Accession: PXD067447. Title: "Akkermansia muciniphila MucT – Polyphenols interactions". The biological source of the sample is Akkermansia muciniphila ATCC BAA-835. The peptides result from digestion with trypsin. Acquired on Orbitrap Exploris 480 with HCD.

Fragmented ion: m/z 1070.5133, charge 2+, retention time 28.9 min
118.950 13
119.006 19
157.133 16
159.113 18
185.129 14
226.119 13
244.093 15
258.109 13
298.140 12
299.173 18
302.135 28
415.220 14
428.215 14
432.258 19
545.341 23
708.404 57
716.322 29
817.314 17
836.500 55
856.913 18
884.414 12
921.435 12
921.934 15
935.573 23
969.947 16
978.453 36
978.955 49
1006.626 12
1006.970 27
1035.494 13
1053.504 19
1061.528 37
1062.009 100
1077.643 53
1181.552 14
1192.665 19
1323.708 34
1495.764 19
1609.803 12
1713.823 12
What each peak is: {"157.133": "a2+", "185.129": "b2+", "244.093": "internal-NE", "258.109": "internal-DAA", "299.173": "b3+", "428.215": "b4+", "432.258": "y3+", "545.341": "y4+", "708.404": "y5+", "817.314": "b8+", "836.500": "y6+", "856.913": "y15++", "921.435": "y16++", "921.934": "y16++ 13C", "935.573": "y7+", "969.947": "y17-NH3++", "978.453": "y17++", "978.955": "y17++ 13C", "1062.009": "parent-NH3++", "1077.643": "y9+", "1192.665": "y10+", "1323.708": "y11+", "1495.764": "y13+", "1609.803": "y14+"}
Proposed peptide: ALNECNGDMDAAVKYLREK (confident)
PTMs: none; Chemical formula: C89H146N26O31S2; Theoretical neutral mass: 2139.0089 Da; Precursor mass error: +1.5 ppm; Explained intensity: 70%; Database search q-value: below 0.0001; Protein: Elongation factor Ts (tsf, B2UPX5); Location: 26-44; Organism: Akkermansia muciniphila; Precursor neutral mass: 2139.012 Da; Residues whose order the peaks leave open: A1-L2, G7-D8, R17-K19